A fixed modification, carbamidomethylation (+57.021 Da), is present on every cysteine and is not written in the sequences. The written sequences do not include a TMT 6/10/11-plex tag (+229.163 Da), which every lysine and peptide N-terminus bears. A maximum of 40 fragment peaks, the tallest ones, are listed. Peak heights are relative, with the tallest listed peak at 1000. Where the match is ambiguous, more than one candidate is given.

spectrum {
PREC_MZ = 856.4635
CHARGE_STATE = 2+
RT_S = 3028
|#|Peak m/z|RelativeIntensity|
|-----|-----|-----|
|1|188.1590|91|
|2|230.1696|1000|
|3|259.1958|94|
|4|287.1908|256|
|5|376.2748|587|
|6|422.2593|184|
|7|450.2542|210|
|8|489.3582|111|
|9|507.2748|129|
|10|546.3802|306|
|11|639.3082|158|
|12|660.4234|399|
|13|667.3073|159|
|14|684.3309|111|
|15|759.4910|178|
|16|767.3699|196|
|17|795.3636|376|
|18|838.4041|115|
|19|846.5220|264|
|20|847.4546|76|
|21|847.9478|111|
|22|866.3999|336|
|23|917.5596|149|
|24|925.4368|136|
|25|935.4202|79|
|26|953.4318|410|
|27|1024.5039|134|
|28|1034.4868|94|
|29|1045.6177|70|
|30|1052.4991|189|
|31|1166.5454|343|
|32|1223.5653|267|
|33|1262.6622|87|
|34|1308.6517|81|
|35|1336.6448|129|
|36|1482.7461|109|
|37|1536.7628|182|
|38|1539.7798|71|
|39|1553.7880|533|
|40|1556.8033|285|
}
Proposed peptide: GYGCQASVNGIK 0.99
PTMs: only the fixed ones; Precursor mass error: -0.3 ppm; Backbone bonds with an ion: 11 of 11; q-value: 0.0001; Order taken from the database: none
Peak labels: 376.2748 y1 | 489.3582 y2 | 546.3802 y3 | 660.4234 y4 | 759.4910 y5 | 846.5220 y6 | 917.5596 y7 | 1045.6177 y8 | 1262.6622 y10 | 287.1908 b1 | 450.2542 b2 | 507.2748 b3 | 667.3073 b4 | 795.3636 b5 | 866.3999 b6 | 953.4318 b7 | 1052.4991 b8 | 1166.5454 b9 | 1223.5653 b10 | 1336.6448 b11 | 935.4202 b7-H2O | 1034.4868 b8-H2O | 259.1958 a1 | 422.2593 a2 | 639.3082 a4 | 767.3699 a5 | 838.4041 a6 | 925.4368 a7 | 1024.5039 a8 | 1308.6517 a11 | 847.4546 prec-H2O++ | 847.9478 prec-NH3++ | 230.1696 whole tag

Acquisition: Organism of origin: Drosophila melanogaster. Recorded for this sample: material: embryos; time: 18-24 h after egg laying; extract: anti-HA immunoprecipitation; mixed conditions: BRWD3-HA IP and Oregon-R control IP, 3 replicates each. Digestion was done with trypsin. Run on Orbitrap Fusion, fragmented with HCD.